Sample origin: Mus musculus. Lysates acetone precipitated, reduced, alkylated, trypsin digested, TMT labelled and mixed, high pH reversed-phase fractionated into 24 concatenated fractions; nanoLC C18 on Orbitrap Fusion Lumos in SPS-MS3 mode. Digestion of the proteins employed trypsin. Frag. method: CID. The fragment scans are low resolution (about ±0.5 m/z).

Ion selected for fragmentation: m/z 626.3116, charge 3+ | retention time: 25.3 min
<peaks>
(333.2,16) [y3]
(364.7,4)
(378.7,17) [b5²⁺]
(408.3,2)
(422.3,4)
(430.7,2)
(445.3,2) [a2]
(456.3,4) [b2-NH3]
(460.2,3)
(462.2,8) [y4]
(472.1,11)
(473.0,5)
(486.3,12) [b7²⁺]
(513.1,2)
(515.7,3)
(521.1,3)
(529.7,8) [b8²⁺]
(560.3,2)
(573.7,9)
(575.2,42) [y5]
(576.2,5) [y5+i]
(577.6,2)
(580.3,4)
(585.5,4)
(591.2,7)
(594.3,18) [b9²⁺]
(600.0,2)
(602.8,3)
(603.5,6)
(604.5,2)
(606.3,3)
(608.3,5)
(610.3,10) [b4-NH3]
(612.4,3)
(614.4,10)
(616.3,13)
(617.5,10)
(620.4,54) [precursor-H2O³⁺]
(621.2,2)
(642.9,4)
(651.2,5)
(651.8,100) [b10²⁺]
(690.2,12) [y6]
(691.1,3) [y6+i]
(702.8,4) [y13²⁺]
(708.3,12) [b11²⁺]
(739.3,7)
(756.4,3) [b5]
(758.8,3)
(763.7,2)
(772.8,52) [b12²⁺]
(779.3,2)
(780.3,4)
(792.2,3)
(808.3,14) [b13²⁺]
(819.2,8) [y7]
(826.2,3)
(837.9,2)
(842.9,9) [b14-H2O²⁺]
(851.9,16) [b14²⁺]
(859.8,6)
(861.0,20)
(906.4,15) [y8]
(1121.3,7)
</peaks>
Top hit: [TMT6plex]-RSPGESQSEDIEASR, probability 0.99
PTMs: a TMT 6/10/11-plex tag on the N-terminus
Chemical formula: C72[13C]4H126N23[15N]O31
Monoisotopic mass: 1875.9125 Da
Intensity explained: 70%
Neutral mass: 1875.913 Da
Residues whose order the peaks leave open: R1-S2, P3-E5, S6-Q7